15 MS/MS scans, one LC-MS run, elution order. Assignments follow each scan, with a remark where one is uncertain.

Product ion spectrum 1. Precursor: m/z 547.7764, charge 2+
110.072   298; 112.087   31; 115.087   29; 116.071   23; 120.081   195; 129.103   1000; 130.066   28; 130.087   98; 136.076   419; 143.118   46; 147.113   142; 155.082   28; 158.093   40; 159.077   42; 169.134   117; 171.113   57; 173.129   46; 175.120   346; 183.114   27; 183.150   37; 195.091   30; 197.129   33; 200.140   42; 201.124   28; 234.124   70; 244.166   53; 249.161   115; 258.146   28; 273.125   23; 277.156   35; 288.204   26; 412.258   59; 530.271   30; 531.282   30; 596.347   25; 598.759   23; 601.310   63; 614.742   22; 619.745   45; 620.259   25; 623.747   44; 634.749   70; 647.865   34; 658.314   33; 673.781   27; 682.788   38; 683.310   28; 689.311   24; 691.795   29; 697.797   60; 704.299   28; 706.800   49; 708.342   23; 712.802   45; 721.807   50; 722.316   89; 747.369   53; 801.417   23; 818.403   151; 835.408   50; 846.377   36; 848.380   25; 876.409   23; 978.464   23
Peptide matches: {"YLASEDQIR": "very strong"}
Share of listed intensity explained: 25% | Bond coverage: 4 of 8 | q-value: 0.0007
Labelled peaks: 136.076 = immonium Y, 175.120 = y1+, 818.403 = y7+, 249.161 = a2+, 747.369 = y6+, 158.093 = y1-NH3+, 277.156 = b2+, 112.087 = immonium R-NH3, 288.204 = y2+

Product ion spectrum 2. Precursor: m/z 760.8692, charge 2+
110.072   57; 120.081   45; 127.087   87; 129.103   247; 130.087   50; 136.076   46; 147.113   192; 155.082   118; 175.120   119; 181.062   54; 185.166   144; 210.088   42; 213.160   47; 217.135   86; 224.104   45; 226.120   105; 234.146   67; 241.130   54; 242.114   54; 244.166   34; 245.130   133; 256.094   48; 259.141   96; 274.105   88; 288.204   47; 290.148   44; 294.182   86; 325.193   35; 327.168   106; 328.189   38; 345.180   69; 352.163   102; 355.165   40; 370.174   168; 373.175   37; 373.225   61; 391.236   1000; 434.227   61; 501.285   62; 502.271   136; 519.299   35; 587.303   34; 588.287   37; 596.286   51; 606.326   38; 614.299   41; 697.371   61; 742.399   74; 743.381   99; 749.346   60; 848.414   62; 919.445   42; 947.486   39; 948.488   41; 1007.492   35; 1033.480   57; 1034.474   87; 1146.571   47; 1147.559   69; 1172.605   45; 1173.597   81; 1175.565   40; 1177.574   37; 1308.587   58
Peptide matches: {"LVDADTETVEVSDK": "strong"}
Share of listed intensity explained: 15% | Bond coverage: 4 of 13 | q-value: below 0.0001
Labelled peaks: 129.103 = y1-H2O+, 147.113 = y1+, 185.166 = a2+, 1308.587 = y12+, 130.087 = y1-NH3+, 213.160 = b2+, 328.189 = b3+, 1007.492 = y9+

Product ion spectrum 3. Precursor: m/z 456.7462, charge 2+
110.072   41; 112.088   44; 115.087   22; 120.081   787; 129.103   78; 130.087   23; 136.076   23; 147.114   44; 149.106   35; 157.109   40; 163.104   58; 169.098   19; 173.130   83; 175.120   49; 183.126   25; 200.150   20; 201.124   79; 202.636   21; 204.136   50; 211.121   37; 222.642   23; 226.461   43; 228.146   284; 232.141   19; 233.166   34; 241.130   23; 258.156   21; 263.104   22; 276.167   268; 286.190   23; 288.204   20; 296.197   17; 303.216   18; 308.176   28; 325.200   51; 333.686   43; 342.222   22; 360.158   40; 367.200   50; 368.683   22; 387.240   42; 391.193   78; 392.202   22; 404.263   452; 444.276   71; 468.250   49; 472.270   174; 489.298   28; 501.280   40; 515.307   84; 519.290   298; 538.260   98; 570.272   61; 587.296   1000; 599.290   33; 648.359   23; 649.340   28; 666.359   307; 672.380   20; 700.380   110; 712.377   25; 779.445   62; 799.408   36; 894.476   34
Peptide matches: {"LSLMTYGK": "strong"}
Share of listed intensity explained: 10% | Bond coverage: 7 of 7 | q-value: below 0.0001
Labelled peaks: 173.130 = a2+, 201.124 = b2+, 129.103 = y1-H2O+, 367.200 = y3+, 204.136 = y2+, 468.250 = y4+, 147.114 = y1+, 799.408 = y7+, 599.290 = y5+, 712.377 = y6+, 130.087 = y1-NH3+, 136.076 = immonium Y, 296.197 = b3-H2O+

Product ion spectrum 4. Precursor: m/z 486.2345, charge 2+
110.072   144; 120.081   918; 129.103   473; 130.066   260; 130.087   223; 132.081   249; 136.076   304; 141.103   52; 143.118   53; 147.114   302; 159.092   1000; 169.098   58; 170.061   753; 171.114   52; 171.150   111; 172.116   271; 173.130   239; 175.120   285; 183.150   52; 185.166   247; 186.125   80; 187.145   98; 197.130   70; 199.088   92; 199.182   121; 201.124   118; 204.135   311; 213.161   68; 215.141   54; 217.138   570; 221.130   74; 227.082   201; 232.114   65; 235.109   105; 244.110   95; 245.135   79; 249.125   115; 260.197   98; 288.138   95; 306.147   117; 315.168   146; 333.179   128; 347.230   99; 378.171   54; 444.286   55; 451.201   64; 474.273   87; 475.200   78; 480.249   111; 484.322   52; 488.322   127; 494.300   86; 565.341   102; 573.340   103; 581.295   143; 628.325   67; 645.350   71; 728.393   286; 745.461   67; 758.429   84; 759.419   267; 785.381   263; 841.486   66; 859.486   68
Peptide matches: {"WGFTFEGK": "very strong"}
Share of listed intensity explained: 39% | Bond coverage: 7 of 7 | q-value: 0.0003
Labelled peaks: 159.092 = immonium W, 120.081 = immonium F, 129.103 = y1-H2O+, 204.135 = y2+, 147.114 = y1+, 785.381 = y7+, 130.087 = y1-NH3+, 315.168 = y3-H2O+, 581.295 = y5+, 333.179 = y3+, 306.147 = int GFT, 480.249 = y4+, 288.138 = int GFT-H2O, 244.110 = b2+, 186.125 = y2-H2O+, 232.114 = y4-NH3++

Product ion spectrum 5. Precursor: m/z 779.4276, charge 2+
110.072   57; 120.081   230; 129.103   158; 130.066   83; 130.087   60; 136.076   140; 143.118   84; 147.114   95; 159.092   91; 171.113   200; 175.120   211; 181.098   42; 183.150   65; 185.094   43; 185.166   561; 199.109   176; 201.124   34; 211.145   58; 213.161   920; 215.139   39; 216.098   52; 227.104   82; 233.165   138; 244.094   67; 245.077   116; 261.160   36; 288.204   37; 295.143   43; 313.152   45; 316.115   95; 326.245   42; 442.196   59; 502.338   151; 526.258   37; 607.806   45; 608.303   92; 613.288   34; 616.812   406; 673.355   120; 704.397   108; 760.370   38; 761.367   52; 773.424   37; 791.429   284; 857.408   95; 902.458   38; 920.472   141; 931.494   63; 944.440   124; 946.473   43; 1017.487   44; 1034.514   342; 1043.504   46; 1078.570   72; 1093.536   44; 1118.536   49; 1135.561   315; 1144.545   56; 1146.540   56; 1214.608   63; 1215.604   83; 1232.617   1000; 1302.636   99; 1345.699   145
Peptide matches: {"IVLPTNESSDTLLR": "very strong"}
Share of listed intensity explained: 72% | Bond coverage: 10 of 13 | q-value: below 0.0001
Labelled peaks: 1232.617 = y11+, 213.161 = b2+, 185.166 = a2+, 616.812 = y11++, 1034.514 = y9+, 1135.561 = y10+, 791.429 = y7+, 175.120 = y1+, 171.113 = int PT-CO, 199.109 = int PT, 502.338 = y4+, 1345.699 = y12+, 920.472 = y8+, 673.355 = y12++, 704.397 = y6+, 608.303 = y11-NH3++, 1215.604 = y11-H2O+ 13C, 244.094 = int NE, 183.150 = int LP-CO, 1214.608 = y11-H2O+, 442.196 = int PTNE, 211.145 = int LP, 216.098 = int TN, 1118.536 = y10-NH3+, 313.152 = int PTN, 607.806 = y11-H2O++, 1017.487 = y9-NH3+, 295.143 = int PTN-H2O, 326.245 = b3+, 181.098 = int PT-H2O, 215.139 = int TL, 902.458 = y8-H2O+, 288.204 = y2+, 773.424 = y7-H2O+

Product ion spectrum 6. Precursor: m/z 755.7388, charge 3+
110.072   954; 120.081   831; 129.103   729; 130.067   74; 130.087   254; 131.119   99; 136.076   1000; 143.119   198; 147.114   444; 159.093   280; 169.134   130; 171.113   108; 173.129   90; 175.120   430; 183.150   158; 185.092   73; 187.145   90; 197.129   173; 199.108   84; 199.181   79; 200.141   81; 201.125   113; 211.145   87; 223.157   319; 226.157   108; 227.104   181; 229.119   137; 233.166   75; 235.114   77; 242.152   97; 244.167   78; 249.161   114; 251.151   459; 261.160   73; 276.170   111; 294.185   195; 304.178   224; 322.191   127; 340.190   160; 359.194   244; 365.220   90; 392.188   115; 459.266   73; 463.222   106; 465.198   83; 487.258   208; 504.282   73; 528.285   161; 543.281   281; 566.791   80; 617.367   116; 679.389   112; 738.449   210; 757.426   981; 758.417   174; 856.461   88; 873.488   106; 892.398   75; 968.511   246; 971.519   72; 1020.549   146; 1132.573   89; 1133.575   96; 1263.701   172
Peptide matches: {"KPHLIQDADNLFQQLQQTK": "strong"}
Share of listed intensity explained: 35% | Bond coverage: 7 of 18 | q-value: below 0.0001
Labelled peaks: 110.072 = immonium H, 120.081 = immonium F, 129.103 = y1-H2O+, 147.114 = y1+, 130.087 = y1-NH3+, 359.194 = y3-NH3+, 487.258 = y4-NH3+, 1020.549 = y8+, 617.367 = y5+, 226.157 = b2+, 873.488 = y7+, 1133.575 = b10+ 13C, 1132.573 = b10+, 856.461 = y7-NH3+, 566.791 = b10++, 459.266 = b4-NH3+, 504.282 = y4+
Another precursor seems to contribute: HLAPFLPSHPVVPTGGIPSPDK (3+), giving 251.151 = b2+, 322.191 = b3+, 543.281 = y5+, 968.511 = y10+, 1263.701 = y13+

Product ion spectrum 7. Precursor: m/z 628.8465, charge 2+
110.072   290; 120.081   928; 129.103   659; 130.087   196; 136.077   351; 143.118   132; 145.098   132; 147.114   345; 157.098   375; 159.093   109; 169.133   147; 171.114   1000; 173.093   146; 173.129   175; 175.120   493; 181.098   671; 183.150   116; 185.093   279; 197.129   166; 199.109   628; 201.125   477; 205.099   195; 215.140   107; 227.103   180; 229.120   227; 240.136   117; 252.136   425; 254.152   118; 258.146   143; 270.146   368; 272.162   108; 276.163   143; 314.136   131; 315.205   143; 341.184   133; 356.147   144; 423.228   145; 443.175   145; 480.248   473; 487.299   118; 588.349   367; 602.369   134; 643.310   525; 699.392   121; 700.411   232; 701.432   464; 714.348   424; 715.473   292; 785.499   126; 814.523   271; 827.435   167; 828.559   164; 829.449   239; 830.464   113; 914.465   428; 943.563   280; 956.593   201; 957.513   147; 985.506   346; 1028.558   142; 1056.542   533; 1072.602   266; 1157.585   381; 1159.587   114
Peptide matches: {"SPEELLTALQR": "very strong"}
Share of listed intensity explained: 18% | Bond coverage: 7 of 10 | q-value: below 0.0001
Labelled peaks: 175.120 = y1+, 701.432 = y6+, 157.098 = a2+, 588.349 = y5+, 943.563 = y8+, 185.093 = b2+, 814.523 = y7+, 1072.602 = y9+, 443.175 = b4+, 314.136 = b3+, 487.299 = y4+

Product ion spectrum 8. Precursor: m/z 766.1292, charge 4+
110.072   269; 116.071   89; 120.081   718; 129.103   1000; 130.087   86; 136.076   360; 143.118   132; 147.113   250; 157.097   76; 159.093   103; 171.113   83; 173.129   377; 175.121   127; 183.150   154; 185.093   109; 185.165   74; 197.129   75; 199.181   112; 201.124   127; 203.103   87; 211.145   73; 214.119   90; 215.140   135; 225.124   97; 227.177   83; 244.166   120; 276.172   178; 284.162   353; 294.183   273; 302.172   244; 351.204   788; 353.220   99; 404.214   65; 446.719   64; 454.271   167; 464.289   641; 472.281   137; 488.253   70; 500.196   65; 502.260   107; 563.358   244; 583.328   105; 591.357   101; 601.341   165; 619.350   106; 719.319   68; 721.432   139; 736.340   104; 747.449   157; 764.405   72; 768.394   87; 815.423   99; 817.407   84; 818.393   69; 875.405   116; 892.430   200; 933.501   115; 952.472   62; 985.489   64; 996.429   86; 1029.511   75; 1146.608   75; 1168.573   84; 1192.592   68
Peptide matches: {"QQHEVNVGISNSFGFGGHNSVVAFSAFKP": "weak"}
Labelled peaks: 120.081 = immonium F, 110.072 = immonium H, 892.430 = b8+, 244.166 = y2+, 875.405 = b8-NH3+, 736.340 = b6+, 116.071 = y1+, 719.319 = b6-NH3+, 985.489 = y19++, 446.719 = b8++

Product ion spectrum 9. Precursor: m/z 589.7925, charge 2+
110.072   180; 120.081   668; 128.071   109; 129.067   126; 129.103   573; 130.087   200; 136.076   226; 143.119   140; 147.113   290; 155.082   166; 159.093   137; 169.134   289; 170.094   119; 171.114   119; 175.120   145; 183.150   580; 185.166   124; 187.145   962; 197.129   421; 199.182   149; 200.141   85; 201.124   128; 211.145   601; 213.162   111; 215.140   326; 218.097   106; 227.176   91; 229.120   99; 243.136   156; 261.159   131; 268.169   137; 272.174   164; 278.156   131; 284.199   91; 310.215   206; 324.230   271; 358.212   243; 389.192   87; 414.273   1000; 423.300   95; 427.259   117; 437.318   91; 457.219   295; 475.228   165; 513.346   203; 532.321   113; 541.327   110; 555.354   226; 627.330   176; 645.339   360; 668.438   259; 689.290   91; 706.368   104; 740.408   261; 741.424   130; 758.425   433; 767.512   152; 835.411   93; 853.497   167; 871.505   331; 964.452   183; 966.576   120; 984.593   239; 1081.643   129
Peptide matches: {"TLEEWLEMK": "very strong"}
Share of listed intensity explained: 24% | Bond coverage: 5 of 8 | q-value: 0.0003
Labelled peaks: 187.145 = a2+, 129.103 = y1-H2O+, 197.129 = b2-H2O+, 215.140 = b2+, 147.113 = y1+, 130.087 = y1-NH3+, 964.452 = y7+, 159.093 = immonium W, 278.156 = y2+, 706.368 = y5+, 835.411 = y6+, 389.192 = y3-H2O+
Another precursor seems to contribute: KIVDVLVEQNIVPGIK (3+), giving 414.273 = y4+, 513.346 = y5+, 555.354 = b5+, 668.438 = b6+, 767.512 = b7+

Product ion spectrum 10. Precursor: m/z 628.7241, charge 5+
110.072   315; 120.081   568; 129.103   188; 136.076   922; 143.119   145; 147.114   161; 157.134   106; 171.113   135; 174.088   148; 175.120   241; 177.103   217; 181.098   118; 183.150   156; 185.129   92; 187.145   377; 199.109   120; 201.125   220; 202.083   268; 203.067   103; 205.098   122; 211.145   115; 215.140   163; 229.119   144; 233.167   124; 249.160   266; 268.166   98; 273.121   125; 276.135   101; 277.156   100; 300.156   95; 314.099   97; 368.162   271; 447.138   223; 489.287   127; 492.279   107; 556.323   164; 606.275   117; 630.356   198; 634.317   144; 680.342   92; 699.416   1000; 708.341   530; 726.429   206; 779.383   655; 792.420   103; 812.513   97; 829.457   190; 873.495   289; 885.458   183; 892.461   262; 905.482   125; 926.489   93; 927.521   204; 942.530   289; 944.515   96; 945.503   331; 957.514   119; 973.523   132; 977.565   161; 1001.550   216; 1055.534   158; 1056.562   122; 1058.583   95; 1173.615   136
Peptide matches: {"NSATLAGSMFTLHASQVHIDLPTLTDRDK": "strong"}
Share of listed intensity explained: 19% | Bond coverage: 7 of 28 | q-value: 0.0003
Labelled peaks: 120.081 = immonium F, 945.503 = y8+, 110.072 = immonium H, 202.083 = b2+, 129.103 = y1-H2O+, 147.114 = y1+, 174.088 = a2+, 634.317 = y5+, 1173.615 = y10+, 273.121 = b3+, 1058.583 = y9+

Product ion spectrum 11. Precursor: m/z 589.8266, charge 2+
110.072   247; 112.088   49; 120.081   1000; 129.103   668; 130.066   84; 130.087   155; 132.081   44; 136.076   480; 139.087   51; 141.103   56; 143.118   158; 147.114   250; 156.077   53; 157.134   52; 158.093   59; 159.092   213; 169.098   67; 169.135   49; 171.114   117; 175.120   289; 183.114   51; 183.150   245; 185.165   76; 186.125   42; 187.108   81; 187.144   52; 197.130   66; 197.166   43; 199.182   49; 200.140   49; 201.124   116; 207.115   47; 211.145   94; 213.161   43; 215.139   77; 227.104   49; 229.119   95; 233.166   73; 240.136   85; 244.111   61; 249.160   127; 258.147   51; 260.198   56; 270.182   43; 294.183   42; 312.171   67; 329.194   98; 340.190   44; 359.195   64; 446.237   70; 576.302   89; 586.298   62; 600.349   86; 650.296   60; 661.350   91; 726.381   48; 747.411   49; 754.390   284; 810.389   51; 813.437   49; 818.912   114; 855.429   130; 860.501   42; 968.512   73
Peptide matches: {"IPIEVEGFFK": "very strong"}
Share of listed intensity explained: 37% | Bond coverage: 5 of 9 | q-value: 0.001
Labelled peaks: 120.081 = immonium F, 129.103 = y1-H2O+, 147.114 = y1+, 183.150 = a2+, 130.087 = y1-NH3+, 855.429 = y7+, 211.145 = b2+, 968.512 = y8+, 726.381 = y6+, 340.190 = int PIE, 294.183 = y2+

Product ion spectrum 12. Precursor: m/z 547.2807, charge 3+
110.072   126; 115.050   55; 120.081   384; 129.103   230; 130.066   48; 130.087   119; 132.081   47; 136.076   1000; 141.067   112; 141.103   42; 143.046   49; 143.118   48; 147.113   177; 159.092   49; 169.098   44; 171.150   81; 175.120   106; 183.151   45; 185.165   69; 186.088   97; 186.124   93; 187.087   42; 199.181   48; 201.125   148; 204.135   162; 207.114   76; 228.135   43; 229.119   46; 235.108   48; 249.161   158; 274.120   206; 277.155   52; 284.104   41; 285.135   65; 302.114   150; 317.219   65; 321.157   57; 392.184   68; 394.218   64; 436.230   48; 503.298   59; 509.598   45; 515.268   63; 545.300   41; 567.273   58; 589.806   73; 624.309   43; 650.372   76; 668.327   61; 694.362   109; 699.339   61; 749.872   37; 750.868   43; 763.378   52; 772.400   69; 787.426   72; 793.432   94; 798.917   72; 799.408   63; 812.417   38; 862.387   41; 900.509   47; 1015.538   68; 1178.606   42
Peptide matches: {"GGAYLYDIHFWLGK": "strong"}
Share of listed intensity explained: 62% | Bond coverage: 11 of 13
Labelled peaks: 136.076 = immonium Y, 120.081 = immonium F, 129.103 = y1-H2O+, 147.113 = y1+, 204.135 = y2+, 249.161 = int YL-CO, 201.125 = int DI-CO, 110.072 = immonium H, 130.087 = y1-NH3+, 186.088 = b3+, 186.124 = y2-H2O+, 207.114 = int AY-CO, 650.372 = y5+, 589.806 = y9++, 787.426 = y6+, 1015.538 = y8+, 392.184 = int LYD, 317.219 = y3+, 285.135 = int HF, 394.218 = y6++, 503.298 = y4+, 115.050 = b2+, 277.155 = int YL, 159.092 = immonium W, 235.108 = int AY, 900.509 = y7+, 229.119 = int DI, 1178.606 = y9+

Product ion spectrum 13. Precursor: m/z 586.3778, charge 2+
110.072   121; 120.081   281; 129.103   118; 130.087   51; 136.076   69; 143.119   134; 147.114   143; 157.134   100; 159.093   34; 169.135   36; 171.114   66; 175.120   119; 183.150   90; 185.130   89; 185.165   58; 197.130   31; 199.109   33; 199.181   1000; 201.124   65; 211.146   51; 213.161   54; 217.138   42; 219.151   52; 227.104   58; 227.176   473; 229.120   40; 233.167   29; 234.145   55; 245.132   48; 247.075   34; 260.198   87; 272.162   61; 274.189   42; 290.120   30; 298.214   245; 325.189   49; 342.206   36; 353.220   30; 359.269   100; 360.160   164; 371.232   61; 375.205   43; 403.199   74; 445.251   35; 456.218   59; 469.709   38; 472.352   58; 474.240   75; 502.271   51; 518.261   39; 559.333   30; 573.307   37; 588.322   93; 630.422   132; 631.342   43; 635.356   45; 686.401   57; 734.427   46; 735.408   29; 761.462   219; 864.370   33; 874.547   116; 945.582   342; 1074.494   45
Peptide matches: {"LIALMSAIVLK": "very strong"}
Share of listed intensity explained: 58% | Bond coverage: 8 of 10 | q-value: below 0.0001
Labelled peaks: 199.181 = a2+, 227.176 = b2+, 945.582 = y9+, 298.214 = b3+, 761.462 = y7+, 147.114 = y1+, 630.422 = y6+, 129.103 = y1-H2O+, 874.547 = y8+, 359.269 = y3+, 157.134 = int IA-CO, 185.130 = int IA, 260.198 = y2+, 371.232 = int SAIV, 272.162 = int SAI, 185.165 = int IV-CO, 472.352 = y4+, 213.161 = int IV, 130.087 = y1-NH3+, 245.132 = int LM, 217.138 = int LM-CO, 290.120 = int MSA

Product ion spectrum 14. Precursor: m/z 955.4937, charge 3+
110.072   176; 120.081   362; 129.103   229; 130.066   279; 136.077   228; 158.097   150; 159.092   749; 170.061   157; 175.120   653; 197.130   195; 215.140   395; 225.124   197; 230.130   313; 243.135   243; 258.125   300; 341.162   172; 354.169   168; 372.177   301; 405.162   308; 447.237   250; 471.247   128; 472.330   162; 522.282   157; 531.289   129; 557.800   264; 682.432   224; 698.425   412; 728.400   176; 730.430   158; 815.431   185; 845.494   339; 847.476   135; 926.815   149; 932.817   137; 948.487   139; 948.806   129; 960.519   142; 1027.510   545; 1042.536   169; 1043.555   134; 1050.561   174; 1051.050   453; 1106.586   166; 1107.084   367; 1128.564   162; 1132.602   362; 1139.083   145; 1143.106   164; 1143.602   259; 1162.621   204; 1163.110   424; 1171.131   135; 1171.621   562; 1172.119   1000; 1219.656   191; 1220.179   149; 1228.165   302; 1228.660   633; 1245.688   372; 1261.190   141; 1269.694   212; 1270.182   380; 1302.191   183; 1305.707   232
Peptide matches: {"RAVELLYDTALISSGFTPDSPAELGNK": "strong"}
Share of listed intensity explained: 27% | Bond coverage: 10 of 26 | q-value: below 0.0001
Labelled peaks: 1228.660 = b11-NH3+, 1027.510 = y10+, 1245.688 = b11+, 1132.602 = b10+, 120.081 = immonium F, 845.494 = b7+, 557.800 = b10-H2O++, 129.103 = y1-H2O+, 136.077 = immonium Y, 682.432 = b6+, 815.431 = y8+, 728.400 = y7+, 1128.564 = y11+, 522.282 = b9-H2O++, 960.519 = b8+, 1043.555 = b9-H2O+, 531.289 = b9++

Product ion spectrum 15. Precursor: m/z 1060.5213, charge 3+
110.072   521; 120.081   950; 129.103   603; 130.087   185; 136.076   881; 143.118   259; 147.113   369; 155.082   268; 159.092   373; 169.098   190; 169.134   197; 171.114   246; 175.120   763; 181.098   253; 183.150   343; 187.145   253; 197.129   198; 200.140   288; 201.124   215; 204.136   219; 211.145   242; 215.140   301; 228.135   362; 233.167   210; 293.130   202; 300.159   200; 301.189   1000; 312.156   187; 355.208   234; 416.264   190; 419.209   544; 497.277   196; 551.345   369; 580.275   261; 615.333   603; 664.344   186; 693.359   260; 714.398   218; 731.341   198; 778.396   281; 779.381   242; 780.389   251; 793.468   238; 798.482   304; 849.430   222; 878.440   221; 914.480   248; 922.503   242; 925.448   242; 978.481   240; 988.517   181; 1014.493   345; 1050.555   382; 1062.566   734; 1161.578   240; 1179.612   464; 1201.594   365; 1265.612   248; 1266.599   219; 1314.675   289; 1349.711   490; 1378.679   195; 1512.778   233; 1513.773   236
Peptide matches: {"EAHEILSYAFDQGINIIDTAEAYPVPM[Oxidation]R": "strong"}
Share of listed intensity explained: 42% | Bond coverage: 14 of 27 | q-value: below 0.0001
Labelled peaks: 120.081 = immonium F, 136.076 = immonium Y, 175.120 = y1+, 615.333 = y5+, 419.209 = y3+, 110.072 = immonium H, 1201.594 = b22++, 1014.493 = b9+, 1314.675 = y12-CH4SO+, 778.396 = y6+, 580.275 = b5+, 693.359 = b6+, 780.389 = b7+, 1265.612 = y11+, 914.480 = y8-CH4SO+, 925.448 = b8-H2O+, 779.381 = b14-NH3++, 978.481 = y8+, 1161.578 = b10+, 355.208 = y3-CH4SO+, 849.430 = y7+, 714.398 = y6-CH4SO+, 731.341 = b13++, 1378.679 = y12+

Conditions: The digest was prepared with trypsin. The spectra were recorded with HCD fragmentation.